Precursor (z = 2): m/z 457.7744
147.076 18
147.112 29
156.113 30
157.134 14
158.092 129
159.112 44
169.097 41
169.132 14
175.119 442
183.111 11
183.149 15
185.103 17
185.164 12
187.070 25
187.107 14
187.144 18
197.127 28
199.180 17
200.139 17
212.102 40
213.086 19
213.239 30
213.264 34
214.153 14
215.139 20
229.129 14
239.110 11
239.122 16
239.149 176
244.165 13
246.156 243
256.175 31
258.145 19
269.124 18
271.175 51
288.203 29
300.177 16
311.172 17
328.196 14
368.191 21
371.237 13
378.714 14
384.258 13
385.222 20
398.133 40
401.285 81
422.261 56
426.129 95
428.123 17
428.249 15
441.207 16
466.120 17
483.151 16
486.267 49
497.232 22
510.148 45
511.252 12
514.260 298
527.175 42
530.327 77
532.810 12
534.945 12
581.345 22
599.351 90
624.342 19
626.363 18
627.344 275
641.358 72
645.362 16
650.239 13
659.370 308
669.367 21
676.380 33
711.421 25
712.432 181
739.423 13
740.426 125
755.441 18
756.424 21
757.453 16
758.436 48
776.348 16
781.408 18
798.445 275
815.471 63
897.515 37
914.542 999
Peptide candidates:
#1 VREELLR (confidence 99%)
PTMs: none
Elemental formula: C39H71N13O12
Monoisotopic mass: 913.5345 Da
Precursor error: -0.3 ppm
Explained intensity: 69%
Bonds covered: 6 of 6
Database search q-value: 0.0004
Order not shown by the fragments: none
Annotated peaks: 175.12 [y1], 288.20 [y2], 401.29 [y3], 530.33 [y4], 659.37 [y5], 815.47 [y6], 256.18 [b2], 385.22 [b3], 514.26 [b4], 627.34 [b5], 740.43 [b6], 158.09 [y1-NH3], 271.18 [y2-NH3], 384.26 [y3-NH3], 641.36 [y5-H2O], 798.45 [y6-NH3], 239.15 [b2-NH3], 368.19 [b3-NH3], 497.23 [b4-NH3], 486.27 [a4], 599.35 [a5], 712.43 [a6], 914.54 [parent]

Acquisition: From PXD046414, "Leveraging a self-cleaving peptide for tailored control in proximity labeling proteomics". The sample comes from Homo sapiens. Conditions of this sample: material: cells; extract: streptavidin pull-down of biotinylated proteins. Digest: trypsin. Run on Q Exactive HF. Where isotope peaks gave a fragment's charge, it was converted to its singly charged m/z.